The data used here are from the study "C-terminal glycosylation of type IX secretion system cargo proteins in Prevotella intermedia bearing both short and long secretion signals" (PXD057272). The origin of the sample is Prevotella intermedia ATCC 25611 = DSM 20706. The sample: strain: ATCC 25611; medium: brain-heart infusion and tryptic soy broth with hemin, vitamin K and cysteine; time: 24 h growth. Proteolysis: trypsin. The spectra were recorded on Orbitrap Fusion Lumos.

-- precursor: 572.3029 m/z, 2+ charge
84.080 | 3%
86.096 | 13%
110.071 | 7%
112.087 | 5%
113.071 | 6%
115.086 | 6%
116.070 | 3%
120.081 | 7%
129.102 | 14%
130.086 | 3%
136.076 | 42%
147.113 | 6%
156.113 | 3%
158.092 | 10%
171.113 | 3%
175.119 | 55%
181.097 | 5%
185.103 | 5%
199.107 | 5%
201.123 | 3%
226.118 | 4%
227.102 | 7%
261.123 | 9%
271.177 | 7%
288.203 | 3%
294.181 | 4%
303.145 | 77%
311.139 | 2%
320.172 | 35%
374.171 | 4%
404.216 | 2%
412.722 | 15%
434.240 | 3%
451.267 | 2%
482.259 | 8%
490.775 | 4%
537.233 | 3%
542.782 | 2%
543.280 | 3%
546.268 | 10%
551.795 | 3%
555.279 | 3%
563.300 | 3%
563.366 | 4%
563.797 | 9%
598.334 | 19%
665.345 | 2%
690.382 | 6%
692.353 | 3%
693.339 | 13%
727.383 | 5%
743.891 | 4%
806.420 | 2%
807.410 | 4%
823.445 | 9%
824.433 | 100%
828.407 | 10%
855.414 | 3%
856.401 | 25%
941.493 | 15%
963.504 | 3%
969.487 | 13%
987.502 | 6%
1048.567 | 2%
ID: YRPQ[Deamidated]FYLR
Confidence: 0.99
Molecular formula: C55H78N14O13
Explained intensity: 80%
Protein: Elongation factor Tu (tuf, A0A2G9IHV0)
Protein's organism: Prevotella intermedia
Neutral mass: 1142.591 Da
Assignments:
- 86.096: imm(L/I)
- 112.087: imm(R-NH3)
- 120.081: imm(F)
- 136.076: imm(Y)
- 158.092: y1-NH3
- 175.119: y1
- 199.107: internal-PQ[Deamidated]-CO
- 227.102: internal-PQ[Deamidated]
- 271.177: y2-NH3
- 288.203: y2
- 303.145: b2-NH3
- 311.139: internal-FY
- 320.172: b2
- 374.171: internal-PQ[Deamidated]F
- 412.722: y6²⁺
- 434.240: y3-NH3
- 451.267: y3
- 482.259: y7-NH3²⁺
- 490.775: y7²⁺
- 537.233: internal-PQ[Deamidated]FY
- 546.268: b4
- 563.300: precursor-H2O²⁺
- 563.797: precursor-NH3²⁺
- 598.334: y4
- 665.345: a5
- 693.339: b5
- 727.383: y5
- 807.410: y6-NH3
- 824.433: y6
- 828.407: a6
- 856.401: b6
- 941.493: a7
- 963.504: y7-NH3
- 969.487: b7